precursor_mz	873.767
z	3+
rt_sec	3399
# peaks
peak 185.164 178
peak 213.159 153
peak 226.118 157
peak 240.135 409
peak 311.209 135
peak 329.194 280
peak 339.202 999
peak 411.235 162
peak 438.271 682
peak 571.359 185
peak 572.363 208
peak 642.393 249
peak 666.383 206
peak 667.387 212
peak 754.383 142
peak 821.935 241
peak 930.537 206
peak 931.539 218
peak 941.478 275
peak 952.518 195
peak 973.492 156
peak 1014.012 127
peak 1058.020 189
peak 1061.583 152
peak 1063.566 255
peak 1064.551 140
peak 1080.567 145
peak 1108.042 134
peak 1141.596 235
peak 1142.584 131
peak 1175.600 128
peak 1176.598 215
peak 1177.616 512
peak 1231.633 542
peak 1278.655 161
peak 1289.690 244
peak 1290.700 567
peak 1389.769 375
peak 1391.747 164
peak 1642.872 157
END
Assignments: y3 (329.19), y9 (941.48), y21^2 (1108.04), y11 (1141.60), y12 (1278.66), y13 (1391.75)
Peptide candidates:
  GLFSTSANFSTDLHSIGQAIQDGPR | good, 90%
Monoisotopic mass: 2618.2725 Da; Matched intensity: 12%; Bonds covered: 6 of 24; Protein match: Glucose-6-phosphate isomerase (pgi, E6ME30); Protein positions: 293-317; Species: Pseudoramibacter alactolyticus; Neutral mass: 2618.279 Da; Order taken from the database: G1-S4, T5-D12, S15-I16, G17-D22, G23-R25

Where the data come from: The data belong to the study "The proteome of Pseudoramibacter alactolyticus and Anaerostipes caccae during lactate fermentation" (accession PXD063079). Organisms in this study: Anaerostipes caccae and Pseudoramibacter alactolyticus. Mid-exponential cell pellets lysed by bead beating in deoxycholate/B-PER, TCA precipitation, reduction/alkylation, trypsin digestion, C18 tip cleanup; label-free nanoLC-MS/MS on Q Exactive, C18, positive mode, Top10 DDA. The sample: material: cells; time: mid-exponential phase. Protease: trypsin. These are HCD spectra acquired on Q Exactive.